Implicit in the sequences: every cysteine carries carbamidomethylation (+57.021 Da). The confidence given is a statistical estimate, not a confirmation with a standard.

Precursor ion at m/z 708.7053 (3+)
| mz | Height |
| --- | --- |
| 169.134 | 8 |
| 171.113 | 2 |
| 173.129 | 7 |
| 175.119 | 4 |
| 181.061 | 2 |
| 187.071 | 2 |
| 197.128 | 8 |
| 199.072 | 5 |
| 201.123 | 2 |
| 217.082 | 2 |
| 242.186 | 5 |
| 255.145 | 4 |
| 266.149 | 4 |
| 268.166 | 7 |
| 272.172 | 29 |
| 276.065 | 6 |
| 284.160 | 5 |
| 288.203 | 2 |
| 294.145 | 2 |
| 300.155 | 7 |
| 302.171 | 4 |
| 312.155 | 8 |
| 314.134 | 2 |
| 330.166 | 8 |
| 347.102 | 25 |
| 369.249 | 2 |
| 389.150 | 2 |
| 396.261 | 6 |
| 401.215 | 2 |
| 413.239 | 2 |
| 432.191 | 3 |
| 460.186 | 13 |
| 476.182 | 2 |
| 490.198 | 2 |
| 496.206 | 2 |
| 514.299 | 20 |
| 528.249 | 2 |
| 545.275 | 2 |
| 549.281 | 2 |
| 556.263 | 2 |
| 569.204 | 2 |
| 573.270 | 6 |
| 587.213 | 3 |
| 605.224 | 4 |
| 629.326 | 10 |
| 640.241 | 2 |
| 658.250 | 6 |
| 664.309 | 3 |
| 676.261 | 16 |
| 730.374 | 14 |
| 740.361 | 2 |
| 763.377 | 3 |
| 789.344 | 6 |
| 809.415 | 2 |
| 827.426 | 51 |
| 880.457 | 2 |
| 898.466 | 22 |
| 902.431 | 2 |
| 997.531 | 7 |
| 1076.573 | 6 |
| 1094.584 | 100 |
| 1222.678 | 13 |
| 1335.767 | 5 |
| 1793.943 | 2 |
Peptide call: [Acetyl]-SSICDALLKPVAPTDIEPR (confidence 99%)
Modifications: acetylation on the N-terminus
Chemical formula: C92H154N24O31S
Monoisotopic mass: 2123.0933 Da
Bond coverage: 17 of 18
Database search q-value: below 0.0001
Order taken from the database: S1-S2
Peaks accounted for: y10 at 1094.584, y7 at 827.426, y2 at 272.172, CDA internal at 347.102, y8 at 898.466, y4 at 514.299, b6 at 676.261, y6 at 730.374, ICDA internal at 460.186, y11 at 1222.678, y5 at 629.326, PV internal at 197.128, b3 at 330.166, PV-CO internal at 169.134, b3-H2O at 312.155, PVA internal at 268.166, y9 at 997.531, DAL internal at 300.155, SI-CO internal at 173.129, KPVA internal at 396.261, b7 at 789.344, b6-H2O at 658.250, CD internal at 276.065, y10-H2O at 1076.573, b2-H2O at 199.072, y12 at 1335.767, LK internal at 242.186, y2-NH3 at 255.145, y1 at 175.119, a3 at 302.171, b5 at 605.224, b5-H2O at 587.213, VA internal at 171.113, b4 at 490.198, y3 at 401.215, DALL internal at 413.239, PTD internal at 314.134, b8 at 902.431, ICD internal at 389.150, y7-H2O at 809.415, PTDIE internal at 556.263, SICD internal at 476.182, b2 at 217.082, SI internal at 201.123, y8-H2O at 880.457, DA internal at 187.071

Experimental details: The sample comes from Schistosoma mansoni. Sample conditions: material: esophageal fragment; time: adult, 45 days after mouse infection. Digestion enzyme: trypsin.